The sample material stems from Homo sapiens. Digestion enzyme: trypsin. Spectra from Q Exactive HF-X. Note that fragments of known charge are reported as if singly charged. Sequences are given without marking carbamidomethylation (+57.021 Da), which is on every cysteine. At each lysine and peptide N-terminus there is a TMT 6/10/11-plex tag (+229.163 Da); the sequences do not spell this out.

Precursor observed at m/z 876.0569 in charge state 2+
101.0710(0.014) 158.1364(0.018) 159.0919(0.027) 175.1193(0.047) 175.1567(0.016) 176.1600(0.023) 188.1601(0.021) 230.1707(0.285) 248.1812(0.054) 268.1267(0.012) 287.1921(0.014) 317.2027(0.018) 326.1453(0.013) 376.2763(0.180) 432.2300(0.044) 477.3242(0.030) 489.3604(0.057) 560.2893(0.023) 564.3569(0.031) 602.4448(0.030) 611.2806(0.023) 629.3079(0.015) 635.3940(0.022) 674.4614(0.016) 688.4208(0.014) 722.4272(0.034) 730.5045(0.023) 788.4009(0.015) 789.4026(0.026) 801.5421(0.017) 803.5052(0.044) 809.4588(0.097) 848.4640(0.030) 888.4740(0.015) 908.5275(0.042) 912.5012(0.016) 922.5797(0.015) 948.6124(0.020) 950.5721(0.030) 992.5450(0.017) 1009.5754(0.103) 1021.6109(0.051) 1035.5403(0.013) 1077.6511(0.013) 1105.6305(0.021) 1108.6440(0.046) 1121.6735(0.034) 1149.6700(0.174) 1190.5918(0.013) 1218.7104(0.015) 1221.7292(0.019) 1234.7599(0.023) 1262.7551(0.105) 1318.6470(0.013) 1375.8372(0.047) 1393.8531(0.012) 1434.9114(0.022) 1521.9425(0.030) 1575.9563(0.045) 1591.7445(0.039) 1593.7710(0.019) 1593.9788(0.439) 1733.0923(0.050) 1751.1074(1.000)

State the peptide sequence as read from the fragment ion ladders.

At charge 2+, a precursor m/z of 876.0569 gives a neutral mass of 1750.099 Da.

y ladder, starting at 19.018 for water plus a proton, read from the C-terminus:
y1 376.2763: +357.2585 = K(+229.16)
y2 489.3604: +113.0841 = L/I
y3 602.4448: +113.0844 = L/I
y4 730.5045: +128.0597 = Q
y5 801.5421: +71.0376 = A
y6 948.6124: +147.0703 = F
y7 1077.6511: +129.0387 = E
y8 1434.9114: +357.2603 = K(+229.16)
End of the y ladder to MH+: 316.20 = S with the terminal +229.16

b series | from N-terminus | start H+ (1.007):
b1 317.2027: +316.1954 = S with the terminal +229.16
b2 674.4614: +357.2587 = K(+229.16)
b3 803.5052: +129.0438 = E
b4 950.5721: +147.0669 = F
b5 1021.6109: +71.0388 = A
b6 1149.6700: +128.0591 = Q
b7 1262.7551: +113.0851 = L/I
b8 1375.8372: +113.0821 = L/I
Spacing between the final b ion and MH+ minus water: 357.26 = K(+229.16)

The sequence assigned to this spectrum is SKEFAQIIK, and its computed mass is 1750.096 Da. Telling L from I takes more than these masses.

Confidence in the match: 99%
Annotated peaks: 1751.1074 prec, 230.1707 tag ion, 376.2763 y1, 1149.6700 b6, 1262.7551 b7, 489.3604 y2, 1021.6109 b5, 1375.8372 b8, 803.5052 b3, 1121.6735 a6, 602.4448 y3, 950.5721 b4, 730.5045 y4, 1234.7599 a7, 1434.9114 y8, 948.6124 y6, 317.2027 b1, 801.5421 y5, 674.4614 b2, 922.5797 a4, 101.0710 imm. Q, 688.4208 b8²⁺, 1077.6511 y7